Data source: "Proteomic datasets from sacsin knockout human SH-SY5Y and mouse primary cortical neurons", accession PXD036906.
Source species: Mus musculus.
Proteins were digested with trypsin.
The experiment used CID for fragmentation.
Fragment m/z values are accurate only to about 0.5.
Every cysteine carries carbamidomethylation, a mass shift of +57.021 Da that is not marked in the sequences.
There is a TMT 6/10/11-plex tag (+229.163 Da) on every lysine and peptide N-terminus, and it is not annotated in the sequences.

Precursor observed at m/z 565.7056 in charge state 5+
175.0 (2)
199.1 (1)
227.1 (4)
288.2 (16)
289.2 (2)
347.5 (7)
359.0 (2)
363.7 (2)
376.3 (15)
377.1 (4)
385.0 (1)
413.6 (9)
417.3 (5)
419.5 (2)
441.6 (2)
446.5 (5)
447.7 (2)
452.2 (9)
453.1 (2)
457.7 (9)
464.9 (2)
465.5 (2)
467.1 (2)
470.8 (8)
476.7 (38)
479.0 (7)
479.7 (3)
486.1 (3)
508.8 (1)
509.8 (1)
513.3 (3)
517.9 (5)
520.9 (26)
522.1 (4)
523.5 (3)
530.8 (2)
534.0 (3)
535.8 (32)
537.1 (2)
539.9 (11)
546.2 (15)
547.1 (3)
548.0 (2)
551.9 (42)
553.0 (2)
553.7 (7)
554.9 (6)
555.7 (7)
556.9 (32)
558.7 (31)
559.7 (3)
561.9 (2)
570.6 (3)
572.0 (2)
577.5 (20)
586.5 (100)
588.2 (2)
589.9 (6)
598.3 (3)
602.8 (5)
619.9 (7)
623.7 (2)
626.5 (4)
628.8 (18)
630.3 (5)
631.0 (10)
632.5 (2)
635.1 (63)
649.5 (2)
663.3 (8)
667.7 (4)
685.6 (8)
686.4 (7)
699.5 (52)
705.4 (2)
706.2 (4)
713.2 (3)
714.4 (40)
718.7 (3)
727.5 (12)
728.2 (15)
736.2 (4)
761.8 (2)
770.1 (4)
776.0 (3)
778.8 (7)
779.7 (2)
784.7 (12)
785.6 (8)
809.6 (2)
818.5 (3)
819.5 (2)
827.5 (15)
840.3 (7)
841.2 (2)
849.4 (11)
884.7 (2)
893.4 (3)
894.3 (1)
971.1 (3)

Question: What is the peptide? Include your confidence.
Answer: ERPPTFLTPEGNESHKEELR (0.99)

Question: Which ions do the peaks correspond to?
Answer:
b8++: 586.5
b9++: 635.1
b10++: 699.5
y12+++: 551.9
y10++: 714.4
y10+++: 476.7
b7++: 535.8
y6++: 520.9
y8++: 628.8
y2: 288.2
b11++: 728.2
y12++: 827.5
y4: 546.2
b12++: 784.7
b13++: 849.4
y5++: 452.2
y3: 417.3
y4 isotope: 547.1
y1: 175.0

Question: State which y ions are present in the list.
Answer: y1, y2, y3, y4, y5, y6, y8, y10 and y12.

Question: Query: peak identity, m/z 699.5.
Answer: m/z 699.5 is identified as b10++, representing the first 10 residues (ERPPTFLTPE), charge 2+.

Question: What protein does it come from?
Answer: Neuronal cell adhesion molecule (Nrcam, Q810U4), residues 259 to 278.